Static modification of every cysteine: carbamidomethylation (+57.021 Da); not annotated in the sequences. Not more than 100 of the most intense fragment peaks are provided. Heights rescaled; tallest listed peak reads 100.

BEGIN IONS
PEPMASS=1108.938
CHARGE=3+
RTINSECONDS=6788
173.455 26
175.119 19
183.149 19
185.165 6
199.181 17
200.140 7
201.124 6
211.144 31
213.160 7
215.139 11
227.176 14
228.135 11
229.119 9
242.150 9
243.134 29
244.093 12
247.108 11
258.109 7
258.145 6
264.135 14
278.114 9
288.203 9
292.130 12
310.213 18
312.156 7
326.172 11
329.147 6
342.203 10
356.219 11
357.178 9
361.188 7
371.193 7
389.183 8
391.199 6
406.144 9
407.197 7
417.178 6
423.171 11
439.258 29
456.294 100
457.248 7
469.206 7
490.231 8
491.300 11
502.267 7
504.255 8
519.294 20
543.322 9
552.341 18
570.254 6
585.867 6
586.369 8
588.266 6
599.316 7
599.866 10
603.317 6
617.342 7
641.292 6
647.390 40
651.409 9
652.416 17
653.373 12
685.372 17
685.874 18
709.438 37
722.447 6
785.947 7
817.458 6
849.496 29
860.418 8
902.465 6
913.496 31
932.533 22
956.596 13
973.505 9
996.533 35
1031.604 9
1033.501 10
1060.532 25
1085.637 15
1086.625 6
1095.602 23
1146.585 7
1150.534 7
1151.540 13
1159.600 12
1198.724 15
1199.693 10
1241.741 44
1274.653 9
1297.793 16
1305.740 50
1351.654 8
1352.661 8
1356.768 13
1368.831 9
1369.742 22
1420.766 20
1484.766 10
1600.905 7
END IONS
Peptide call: KYNLKPLVEIVATGTGGVDPLVM[Oxidation]GM[Oxidation]GPVPAIR (99%)
Calculated mass: 3323.7985 Da
Intensity explained: 55%
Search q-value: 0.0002
Stretches of unproven order: K1-L4, P6-V8, T13-V18, P20-L21, G24-M25, P27-V28, P29-A30
Marked peaks: [(175.119, "y1+"), (288.203, "y2+"), (310.213, "internal-PLV"), (312.156, "internal-VDP"), (326.172, "internal-DPL"), (329.147, "internal-GGVD"), (342.203, "internal-LVE"), (389.183, "b3-NH3+"), (391.199, "internal-YNL"), (439.258, "internal-PLVE"), (456.294, "y4+"), (457.248, "y9++"), (491.300, "a4+"), (502.267, "b4-NH3+"), (519.294, "b4+"), (543.322, "b9++"), (552.341, "internal-PLVEI"), (599.866, "b10++"), (647.390, "b5+"), (651.409, "internal-PLVEIV"), (652.416, "y6+"), (653.373, "y13-CH4SO++"), (685.372, "y13++"), (685.874, "y13++ isotope"), (709.438, "y7+"), (849.496, "y9-CH4SO+"), (913.496, "y9+"), (956.596, "b8+"), (996.533, "y10-CH4SO+"), (1060.532, "y10+"), (1085.637, "b9+"), (1095.602, "y11-CH4SO+"), (1159.600, "y11+"), (1198.724, "b10+"), (1297.793, "b11+"), (1305.740, "y13-CH4SO+"), (1368.831, "b12+"), (1369.742, "y13+"), (1420.766, "y14-CH4SO+"), (1484.766, "y14+")]

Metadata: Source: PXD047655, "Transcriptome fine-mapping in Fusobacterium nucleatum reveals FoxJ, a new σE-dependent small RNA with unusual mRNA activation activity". The sample was prepared from Fusobacterium nucleatum subsp. nucleatum ATCC 23726. Recorded for this sample: strain: ATCC 23726; material: cells; genome: NZ_CP028109.1. The digestion used trypsin. Acquired on Orbitrap Fusion with HCD.